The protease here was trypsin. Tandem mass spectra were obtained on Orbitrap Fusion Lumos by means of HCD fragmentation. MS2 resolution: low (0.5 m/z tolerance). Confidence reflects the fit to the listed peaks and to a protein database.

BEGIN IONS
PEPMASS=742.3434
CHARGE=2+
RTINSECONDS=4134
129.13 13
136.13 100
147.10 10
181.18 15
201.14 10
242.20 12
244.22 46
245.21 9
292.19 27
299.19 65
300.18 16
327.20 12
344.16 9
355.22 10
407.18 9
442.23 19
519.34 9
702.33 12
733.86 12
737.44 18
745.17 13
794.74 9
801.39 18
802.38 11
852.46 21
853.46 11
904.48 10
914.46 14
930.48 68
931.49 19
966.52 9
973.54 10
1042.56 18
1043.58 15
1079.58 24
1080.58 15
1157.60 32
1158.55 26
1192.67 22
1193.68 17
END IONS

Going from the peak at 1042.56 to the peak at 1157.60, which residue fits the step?
gap=115.04; residue=aspartate (D); residue mass=115.03

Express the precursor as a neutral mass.
Take the m/z, subtract 1.00728, multiply what remains by 2, and you get 1482.672 Da.

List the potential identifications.
YYDQIC[+125.0477]SIEPK, probability 99%

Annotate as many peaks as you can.
a2 (299.19), y2 (244.22), y9 (1157.60), y9 isotope (1158.55), b3 (442.23), y8 (1042.56), y6 (801.39), y8 isotope (1043.58), y7 (914.46), y1-H2O (129.13), b2 (327.20), y6 isotope (802.38), y3-H2O (355.22), y1 (147.10)